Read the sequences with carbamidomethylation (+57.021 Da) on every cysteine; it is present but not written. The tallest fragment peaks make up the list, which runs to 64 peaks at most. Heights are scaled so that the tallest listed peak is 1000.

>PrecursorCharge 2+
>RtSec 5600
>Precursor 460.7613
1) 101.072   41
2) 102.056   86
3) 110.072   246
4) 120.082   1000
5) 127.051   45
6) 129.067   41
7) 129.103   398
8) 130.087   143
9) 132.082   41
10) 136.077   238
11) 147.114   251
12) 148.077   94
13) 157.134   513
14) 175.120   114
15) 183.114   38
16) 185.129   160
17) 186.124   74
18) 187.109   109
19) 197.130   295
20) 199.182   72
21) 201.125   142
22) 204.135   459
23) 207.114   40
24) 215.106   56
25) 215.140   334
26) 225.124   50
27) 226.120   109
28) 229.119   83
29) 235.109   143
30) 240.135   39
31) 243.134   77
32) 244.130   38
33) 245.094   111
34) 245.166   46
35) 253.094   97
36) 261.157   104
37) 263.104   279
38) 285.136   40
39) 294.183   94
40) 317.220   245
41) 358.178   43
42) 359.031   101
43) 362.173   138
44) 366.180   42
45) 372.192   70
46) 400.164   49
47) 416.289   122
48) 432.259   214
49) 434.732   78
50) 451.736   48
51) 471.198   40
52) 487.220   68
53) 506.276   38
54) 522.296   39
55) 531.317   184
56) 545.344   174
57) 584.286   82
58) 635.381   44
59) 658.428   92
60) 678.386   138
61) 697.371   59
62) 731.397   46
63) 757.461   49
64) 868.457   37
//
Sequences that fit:
1. ELFDVIGK | 99%
Formula: C43H69N9O13; Share of listed intensity explained: 46%; Bond coverage: 6 of 7; From protein: N-acetylphosphatidylethanolamine-hydrolyzing phospholipase D (CAALFM_C100470CA, Q5ABA9); Measured neutral mass: 919.508 Da; Residues the ladder does not order: E1-L2
Explained peaks: 102.056 = a1; 120.082 = imm. F; 129.103 = y1-H2O; 130.087 = y1-NH3; 147.114 = y1; 186.124 = y2-H2O; 187.109 = y2-NH3; 204.135 = y2; 215.140 = a2; 225.124 = b2-H2O; 243.134 = b2; 317.220 = y3; 362.173 = internal FDV; 372.192 = b3-H2O; 416.289 = y4; 487.220 = b4-H2O; 531.317 = y5; 678.386 = y6

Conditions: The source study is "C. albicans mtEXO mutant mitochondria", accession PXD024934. The origin of the sample is Candida albicans. The sample: material: isolated mitochondria; extract: FASP trypsin digest. Digest: trypsin. Run on LTQ Orbitrap Elite, fragmented with HCD.